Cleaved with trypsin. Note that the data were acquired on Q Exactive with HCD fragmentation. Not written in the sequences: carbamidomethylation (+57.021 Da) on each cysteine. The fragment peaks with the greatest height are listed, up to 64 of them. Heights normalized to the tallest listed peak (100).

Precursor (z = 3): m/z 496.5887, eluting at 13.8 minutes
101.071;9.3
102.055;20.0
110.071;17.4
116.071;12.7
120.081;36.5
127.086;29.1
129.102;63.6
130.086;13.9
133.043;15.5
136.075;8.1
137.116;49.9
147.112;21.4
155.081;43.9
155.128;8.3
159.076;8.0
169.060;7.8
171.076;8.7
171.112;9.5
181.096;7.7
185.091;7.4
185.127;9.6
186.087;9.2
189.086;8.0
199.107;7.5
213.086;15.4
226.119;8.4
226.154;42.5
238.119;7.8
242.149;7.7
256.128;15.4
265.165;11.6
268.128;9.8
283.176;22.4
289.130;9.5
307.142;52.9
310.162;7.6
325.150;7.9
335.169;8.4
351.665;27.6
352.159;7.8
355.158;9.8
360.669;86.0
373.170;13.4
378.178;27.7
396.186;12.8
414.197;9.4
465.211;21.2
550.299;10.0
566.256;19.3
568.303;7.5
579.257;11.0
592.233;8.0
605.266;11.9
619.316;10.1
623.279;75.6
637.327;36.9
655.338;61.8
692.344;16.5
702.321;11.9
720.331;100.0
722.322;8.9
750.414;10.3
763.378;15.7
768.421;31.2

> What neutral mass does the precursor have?
With 1.00728 as the proton mass, (m/z − 1.00728) × 3 = 1486.744 Da.

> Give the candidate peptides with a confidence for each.
GPKPTSSLPGTSACK, 99%

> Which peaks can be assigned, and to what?
720.331 is y7, 360.669 is y7 2+, 623.279 is y6, 129.102 is y1-H2O, 655.338 is b7, 307.142 is y2, 155.081 is b2, 226.154 is int. PK, 637.327 is b7-H2O, 768.421 is b8, 127.086 is a2, 378.178 is y3, 351.665 is y7-H2O 2+, 283.176 is b3, 147.112 is y1, 465.211 is y4, 566.256 is y5, 133.043 is immonium C(cam), 256.128 is int. PGT, 130.086 is y1-NH3, 373.170 is int. PTSS, 605.266 is y6-H2O, 702.321 is y7-H2O, 265.165 is b3-H2O, 750.414 is b8-H2O, 550.299 is b6-H2O, 171.112 is int. PT-CO, 289.130 is y2-H2O, 414.197 is int. PGTSA, 171.076 is int. TS-H2O, 159.076 is int. GT, 189.086 is int. TS, 352.159 is y7-NH3 2+, 238.119 is int. PGT-H2O, 181.096 is int. PT-H2O, 199.107 is int. PT, 568.303 is b6

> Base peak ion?
mz=720.331; ion=y7; description=the last 7 residues (PGTSACK), charge 1+

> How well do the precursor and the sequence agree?
The error is -0.5 ppm, given a calculated m/z of 496.5889.